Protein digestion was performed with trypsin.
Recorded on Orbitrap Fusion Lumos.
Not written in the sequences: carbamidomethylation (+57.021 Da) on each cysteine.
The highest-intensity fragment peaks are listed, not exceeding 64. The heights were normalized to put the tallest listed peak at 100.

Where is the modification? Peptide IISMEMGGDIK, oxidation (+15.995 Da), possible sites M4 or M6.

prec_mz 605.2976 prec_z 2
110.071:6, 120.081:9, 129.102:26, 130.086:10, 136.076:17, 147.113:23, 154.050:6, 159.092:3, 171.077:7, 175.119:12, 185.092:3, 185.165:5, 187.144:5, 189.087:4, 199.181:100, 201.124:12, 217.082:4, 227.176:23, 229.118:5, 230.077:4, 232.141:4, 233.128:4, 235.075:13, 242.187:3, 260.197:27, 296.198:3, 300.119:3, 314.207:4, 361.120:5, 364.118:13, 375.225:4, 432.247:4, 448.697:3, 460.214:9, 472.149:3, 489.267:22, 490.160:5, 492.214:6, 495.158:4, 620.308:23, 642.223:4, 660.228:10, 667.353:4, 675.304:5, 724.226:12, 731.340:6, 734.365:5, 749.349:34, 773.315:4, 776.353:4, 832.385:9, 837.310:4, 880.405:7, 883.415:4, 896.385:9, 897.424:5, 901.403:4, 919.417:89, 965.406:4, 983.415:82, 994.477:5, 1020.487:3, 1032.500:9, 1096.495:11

IISM(+15.99)EMGGDIK, with M4 as the site. The observation of y6+ at 620.308 and y7+ at 749.349 is consistent with M4 and inconsistent with M6.

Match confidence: 99%
Assigned peaks:
  129.102 y1-H2O+
  130.086 y1-NH3+
  147.113 y1+
  199.181 a2+
  201.124 int IS
  227.176 b2+
  229.118 int DI
  230.077 int GGD
  235.075 int SM(+15.99)
  242.187 y2-H2O+
  260.197 y2+
  296.198 b3-H2O+
  314.207 b3+
  361.120 int MGGD
  364.118 int SM(+15.99)E
  375.225 y3+
  432.247 y4+
  448.697 y8++
  460.214 y9-CH4SO++
  489.267 y5+
  492.214 y9++
  495.158 int SM(+15.99)EM
  620.308 y6+
  731.340 y7-H2O+
  749.349 y7+
  832.385 y8-CH4SO+
  896.385 y8+
  919.417 y9-CH4SO+
  965.406 y9-H2O+
  983.415 y9+
  1032.500 y10-CH4SO+
  1096.495 y10+